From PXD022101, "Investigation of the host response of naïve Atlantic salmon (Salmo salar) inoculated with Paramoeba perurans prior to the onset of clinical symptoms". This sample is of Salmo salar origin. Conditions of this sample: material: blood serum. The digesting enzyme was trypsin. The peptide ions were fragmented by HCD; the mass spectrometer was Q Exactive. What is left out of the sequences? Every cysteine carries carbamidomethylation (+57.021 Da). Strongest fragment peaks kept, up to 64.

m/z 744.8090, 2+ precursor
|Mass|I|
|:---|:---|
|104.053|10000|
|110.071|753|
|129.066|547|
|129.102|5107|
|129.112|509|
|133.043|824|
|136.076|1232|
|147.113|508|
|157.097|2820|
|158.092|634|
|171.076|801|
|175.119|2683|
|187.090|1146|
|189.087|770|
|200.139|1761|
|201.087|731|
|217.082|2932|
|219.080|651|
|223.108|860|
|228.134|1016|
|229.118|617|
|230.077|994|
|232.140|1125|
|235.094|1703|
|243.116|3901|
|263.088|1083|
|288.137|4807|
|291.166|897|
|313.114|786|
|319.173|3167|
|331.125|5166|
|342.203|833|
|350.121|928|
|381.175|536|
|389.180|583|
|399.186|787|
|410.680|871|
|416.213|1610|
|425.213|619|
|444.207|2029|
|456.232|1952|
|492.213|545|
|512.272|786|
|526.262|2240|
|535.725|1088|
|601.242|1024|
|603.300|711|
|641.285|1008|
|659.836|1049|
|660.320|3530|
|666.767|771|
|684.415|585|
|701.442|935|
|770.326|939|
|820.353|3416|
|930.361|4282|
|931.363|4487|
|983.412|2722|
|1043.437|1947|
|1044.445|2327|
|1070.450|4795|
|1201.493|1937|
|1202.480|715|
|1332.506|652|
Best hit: GVMMSYCGFHSGR
Assignment confidence: firm, 99%
Modified residues: only the fixed ones; Monoisotopic mass: 1487.6108 Da; Precursor mass error: -4.9 ppm; Matched intensity: 54%; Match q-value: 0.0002; From protein: Complement component C6 (CO6, C0H9G0); Precursor neutral mass: 1487.603 Da
Labelled peaks:
y1 +R 175.119
y2 +G 232.140
y3 +S 319.173
y4 +H 456.232
y5 +F 603.300
y6 +G 660.320
y7 +C 820.353
y7 2+ 410.680
y8 +Y 983.412
y8 2+ 492.213
y9 +S 1070.450
y9 2+ 535.725
y10 +M 1201.493
y10 2+ 601.242
y11 2+ +M 666.767
b2 +GV 157.097
b3 +M 288.137
y1-NH3 158.092
a2 129.102
internal MS 219.080
internal MM-CO 235.094
internal MM 263.088
internal MMS 350.121
imm(M) 104.053
imm(H) 110.071
imm(R) 129.112
imm(C(cam)) 133.043
imm(Y) 136.076